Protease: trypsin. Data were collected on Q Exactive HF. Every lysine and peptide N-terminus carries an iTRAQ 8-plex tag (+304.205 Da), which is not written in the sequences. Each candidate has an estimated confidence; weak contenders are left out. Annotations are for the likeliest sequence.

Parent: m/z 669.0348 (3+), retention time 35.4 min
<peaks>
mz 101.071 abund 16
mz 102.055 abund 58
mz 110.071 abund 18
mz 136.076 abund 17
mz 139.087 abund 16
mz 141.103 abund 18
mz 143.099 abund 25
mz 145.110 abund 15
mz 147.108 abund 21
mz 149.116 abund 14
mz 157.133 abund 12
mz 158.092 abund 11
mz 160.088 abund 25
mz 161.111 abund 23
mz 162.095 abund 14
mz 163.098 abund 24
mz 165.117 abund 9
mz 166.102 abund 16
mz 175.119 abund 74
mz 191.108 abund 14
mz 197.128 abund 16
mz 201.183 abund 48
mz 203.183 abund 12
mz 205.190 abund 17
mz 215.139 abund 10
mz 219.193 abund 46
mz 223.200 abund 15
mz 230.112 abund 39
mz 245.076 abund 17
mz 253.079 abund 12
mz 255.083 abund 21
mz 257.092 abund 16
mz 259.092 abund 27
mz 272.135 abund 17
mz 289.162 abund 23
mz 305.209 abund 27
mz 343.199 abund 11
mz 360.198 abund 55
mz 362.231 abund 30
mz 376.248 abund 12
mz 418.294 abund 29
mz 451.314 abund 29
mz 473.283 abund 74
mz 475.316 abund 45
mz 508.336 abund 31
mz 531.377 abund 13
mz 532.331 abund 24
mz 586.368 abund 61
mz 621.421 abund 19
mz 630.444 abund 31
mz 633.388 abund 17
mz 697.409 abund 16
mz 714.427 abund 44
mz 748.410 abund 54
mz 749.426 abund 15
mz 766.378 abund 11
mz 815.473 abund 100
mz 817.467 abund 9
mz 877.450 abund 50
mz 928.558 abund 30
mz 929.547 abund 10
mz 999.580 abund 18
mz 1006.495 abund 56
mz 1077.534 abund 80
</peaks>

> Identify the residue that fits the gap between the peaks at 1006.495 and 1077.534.
Observed difference: 71.039. Matching residue: alanine (A). Residue mass: 71.037.

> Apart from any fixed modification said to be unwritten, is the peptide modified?
None to report.

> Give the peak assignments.
m/z 175.119: y1 +R
m/z 289.162: y2 +N
m/z 360.198: y3 +A
m/z 473.283: y4 +L
m/z 586.368: y5 +I
m/z 714.427: y6 +Q
m/z 815.473: y7 +T
m/z 928.558: y8 +I
m/z 999.580: y9 +A
m/z 362.231: b1 +G
m/z 475.316: b2 +L
m/z 532.331: b3 +G
m/z 633.388: b4 +T
m/z 748.410: b5 +D
m/z 877.450: b6 +E
m/z 1006.495: b7 +E
m/z 1077.534: b8 +A
m/z 158.092: y1-NH3
m/z 272.135: y2-NH3
m/z 697.409: y6-NH3
m/z 197.128: int. IT-H2O
m/z 215.139: int. IT
m/z 230.112: int. TQ
m/z 245.076: int. DE
m/z 259.092: int. EE
m/z 343.199: int. ITQ
m/z 101.071: imm(Q)
m/z 102.055: imm(E)
m/z 305.209: whole tag

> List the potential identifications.
1. GLGTDEEAITQILANR (high, 99%)

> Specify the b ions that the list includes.
b1, b2, b3, b4, b5, b6, b7 and b8.

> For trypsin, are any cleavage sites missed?
Missed sites: 0.

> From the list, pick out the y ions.
y1, y2, y3, y4, y5, y6, y7, y8 and y9.

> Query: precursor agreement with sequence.
Theoretical m/z = 669.0338, thus error = +1.6 ppm.